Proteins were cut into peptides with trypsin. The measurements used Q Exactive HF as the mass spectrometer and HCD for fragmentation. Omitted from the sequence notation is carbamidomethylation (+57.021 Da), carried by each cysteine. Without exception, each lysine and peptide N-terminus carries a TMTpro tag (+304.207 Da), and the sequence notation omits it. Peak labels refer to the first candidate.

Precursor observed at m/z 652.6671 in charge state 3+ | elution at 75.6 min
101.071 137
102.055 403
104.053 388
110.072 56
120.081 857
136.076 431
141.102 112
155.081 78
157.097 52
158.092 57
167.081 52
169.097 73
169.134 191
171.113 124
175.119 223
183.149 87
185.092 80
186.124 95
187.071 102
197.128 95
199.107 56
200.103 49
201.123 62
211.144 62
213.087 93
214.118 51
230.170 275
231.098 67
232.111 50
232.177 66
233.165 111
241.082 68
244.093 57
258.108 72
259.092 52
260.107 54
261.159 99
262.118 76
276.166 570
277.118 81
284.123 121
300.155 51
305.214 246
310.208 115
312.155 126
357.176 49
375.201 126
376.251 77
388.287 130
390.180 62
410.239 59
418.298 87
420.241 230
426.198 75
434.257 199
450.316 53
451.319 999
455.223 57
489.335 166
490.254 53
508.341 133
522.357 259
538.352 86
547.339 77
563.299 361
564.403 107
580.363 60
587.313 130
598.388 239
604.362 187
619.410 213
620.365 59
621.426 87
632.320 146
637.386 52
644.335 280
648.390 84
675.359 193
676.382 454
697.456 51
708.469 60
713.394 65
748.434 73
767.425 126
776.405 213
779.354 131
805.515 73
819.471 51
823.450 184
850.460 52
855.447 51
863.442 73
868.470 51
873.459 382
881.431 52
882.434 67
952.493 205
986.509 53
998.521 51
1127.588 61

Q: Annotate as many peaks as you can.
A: y1 +R 175.119 | y7 675.359 | y8 +T 776.405 | y9 +P 873.459 | b1 +E 434.257 | b2 +Q(+0.98) 563.299 | b3 +I 676.382 | b4 +F 823.450 | b5 +E 952.493 | y1-NH3 158.092 | y9-H2O 855.447 | a3 648.390 | int(GAA) 200.103 | int(PTGGAA) 455.223 | E immonium 102.055 | M immonium 104.053 | F immonium 120.081 | whole tag 305.214

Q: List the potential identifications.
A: EQ(+0.98)IFEMPTGGAAIMR (near certain)

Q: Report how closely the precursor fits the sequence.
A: That is an error of -1.1 ppm, since the calculated m/z is 652.6678.

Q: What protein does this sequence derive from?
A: Photosystem I reaction center subunit II-1, chloroplastic (psaD1, Q9S7H1), residues 107 to 121 (not unique: other genes encoding it, 2).

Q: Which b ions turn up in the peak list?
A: b1, b2, b3, b4 and b5.